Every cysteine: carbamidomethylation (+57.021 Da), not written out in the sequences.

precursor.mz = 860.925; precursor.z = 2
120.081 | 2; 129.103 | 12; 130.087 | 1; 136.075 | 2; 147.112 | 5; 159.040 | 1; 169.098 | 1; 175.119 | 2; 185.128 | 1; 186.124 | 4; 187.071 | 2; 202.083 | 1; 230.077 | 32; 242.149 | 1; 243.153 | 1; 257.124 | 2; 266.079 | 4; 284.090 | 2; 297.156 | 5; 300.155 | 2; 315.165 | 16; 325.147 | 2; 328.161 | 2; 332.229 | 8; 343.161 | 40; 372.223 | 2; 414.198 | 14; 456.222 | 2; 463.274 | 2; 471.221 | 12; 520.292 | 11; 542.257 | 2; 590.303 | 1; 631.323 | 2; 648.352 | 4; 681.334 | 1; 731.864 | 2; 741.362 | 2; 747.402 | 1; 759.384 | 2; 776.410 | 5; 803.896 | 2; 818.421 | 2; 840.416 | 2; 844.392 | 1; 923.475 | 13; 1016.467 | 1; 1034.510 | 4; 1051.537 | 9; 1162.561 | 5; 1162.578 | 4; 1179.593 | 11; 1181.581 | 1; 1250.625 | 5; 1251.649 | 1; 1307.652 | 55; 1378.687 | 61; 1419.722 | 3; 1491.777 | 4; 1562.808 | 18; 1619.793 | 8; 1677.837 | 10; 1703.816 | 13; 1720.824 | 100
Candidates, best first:
1. [+43.0058]-DAIAGAQQFQQGMGKK 90%
PTMs: carbamylation on the N-terminus
Elemental formula: C72H117N23O24S
Intensity explained: 68%
From protein: Uncharacterized protein (NEMVEDRAFT_v1g175175, A7SWZ6)
Organism: Nematostella vectensis
Precursor neutral mass: 1719.835 Da
Order taken from the database: G14-K15
Peak annotations: Imm-F at 120.08 | y1-H2O at 129.10 | y1-NH3 at 130.09 | y1 at 147.11 | b1 at 159.04 | internal AI at 185.13 | internal GK at 186.12 | a2 at 202.08 | b2 at 230.08 | internal IAG at 242.15 | internal QQ at 257.12 | a3 at 315.17 | b3-H2O at 325.15 | internal AQQ at 328.16 | y3 at 332.23 | b3 at 343.16 | b4 at 414.20 | y4 at 463.27 | b5 at 471.22 | y5 at 520.29 | b6 at 542.26 | y10^2+ at 590.30 | y6-NH3 at 631.32 | y6 at 648.35 | y13-NH3^2+ at 681.33 | y7-NH3 at 759.38 | y7 at 776.41 | y8 at 923.48 | y9-NH3 at 1034.51 | y9 at 1051.54 | y10-NH3 at 1162.56 | y10 at 1179.59 | y11 at 1250.63 | y12 at 1307.65 | y13 at 1378.69 | y14 at 1491.78 | y15 at 1562.81

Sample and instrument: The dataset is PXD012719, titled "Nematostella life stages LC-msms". The biological material was derived from Nematostella vectensis. The sample was digested using trypsin. Data were collected on Q Exactive. Fragments with a clear isotope pattern were recalculated as singly charged ions.